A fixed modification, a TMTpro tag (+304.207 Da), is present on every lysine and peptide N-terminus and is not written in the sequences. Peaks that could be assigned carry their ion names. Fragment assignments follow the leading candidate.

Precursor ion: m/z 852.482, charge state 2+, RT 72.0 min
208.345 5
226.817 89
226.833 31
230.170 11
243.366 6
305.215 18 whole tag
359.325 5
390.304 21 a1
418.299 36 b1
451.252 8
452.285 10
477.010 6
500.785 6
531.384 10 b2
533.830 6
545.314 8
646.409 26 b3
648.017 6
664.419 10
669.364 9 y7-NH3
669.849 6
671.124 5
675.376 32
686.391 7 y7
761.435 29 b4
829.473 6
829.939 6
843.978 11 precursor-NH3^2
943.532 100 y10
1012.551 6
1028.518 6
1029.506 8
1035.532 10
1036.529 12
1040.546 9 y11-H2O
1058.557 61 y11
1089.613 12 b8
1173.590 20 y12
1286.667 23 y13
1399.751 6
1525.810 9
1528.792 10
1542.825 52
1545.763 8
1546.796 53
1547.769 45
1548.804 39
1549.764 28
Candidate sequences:
- IIDN[+0.9840]ASVAIAAANR, probability 0.85
- none of these, probability 0.15
Modifications: deamidation on N4; Theoretical neutral mass: 1702.9538 Da; Explained intensity: 42%; Bond coverage: 6 of 13; Source protein: 2-methylcitrate dehydratase (Bd2500, Q6MKA6); Residues: 47-60; Taxon: Bdellovibrio bacteriovorus; Order taken from the database: A5-V7, I9-R14

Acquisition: The protease used was trypsin. Spectra were acquired on Orbitrap Fusion Lumos.